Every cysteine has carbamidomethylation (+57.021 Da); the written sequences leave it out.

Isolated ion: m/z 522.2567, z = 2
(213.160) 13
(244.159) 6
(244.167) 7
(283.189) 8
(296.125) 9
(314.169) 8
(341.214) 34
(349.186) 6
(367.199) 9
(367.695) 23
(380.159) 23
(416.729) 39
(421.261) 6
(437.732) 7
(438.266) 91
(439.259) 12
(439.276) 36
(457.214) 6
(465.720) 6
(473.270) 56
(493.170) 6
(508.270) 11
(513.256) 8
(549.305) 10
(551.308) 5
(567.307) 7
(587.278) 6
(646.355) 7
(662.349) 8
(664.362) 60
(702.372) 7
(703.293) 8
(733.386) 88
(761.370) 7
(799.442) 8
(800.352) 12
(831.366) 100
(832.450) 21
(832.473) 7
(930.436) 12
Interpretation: LVS[Phospho]PEPPPK
Estimated confidence: 0.99
Mods: phosphorylation on S3
Chemical formula: C45H75N10O16P
Calculated mass: 1042.5100 Da
Error: -10.7 ppm
Organism: Homo sapiens
Precursor neutral mass: 1042.499 Da
Stretches of unproven order: P8-K9
Fragment ions: 244.167 (y2 +PK); 341.214 (y3 +P); 438.266 (y4 +P); 567.307 (y5 +E); 664.362 (y6 +P); 831.366 (y7 +S[Phospho]); 930.436 (y8 +V); 465.720 (y8^2); 213.160 (b2 +LV); 380.159 (b3 +S[Phospho]); 703.293 (b6 +PEP); 800.352 (b7 +P); 549.305 (y5-H2O); 646.355 (y6-H2O); 733.386 (y7-H3PO4); 367.199 (y7-H3PO4^2); 832.450 (y8-H3PO4); 416.729 (y8-H3PO4^2); 457.214 (y8-NH3^2); 508.270 (b5-H3PO4); 702.372 (b7-H3PO4); 799.442 (b8-H3PO4); 473.270 (precursor-H3PO4^2); 513.256 (precursor-H2O^2); 493.170 (int. VS[Phospho]PE)

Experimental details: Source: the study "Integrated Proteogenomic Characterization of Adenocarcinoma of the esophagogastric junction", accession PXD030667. Sample origin: Homo sapiens. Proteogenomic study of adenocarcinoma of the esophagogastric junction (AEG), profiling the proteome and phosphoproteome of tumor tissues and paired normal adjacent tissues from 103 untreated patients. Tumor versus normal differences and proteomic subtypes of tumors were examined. The enzyme used for digestion was trypsin. The mass spectrometer was autoflex.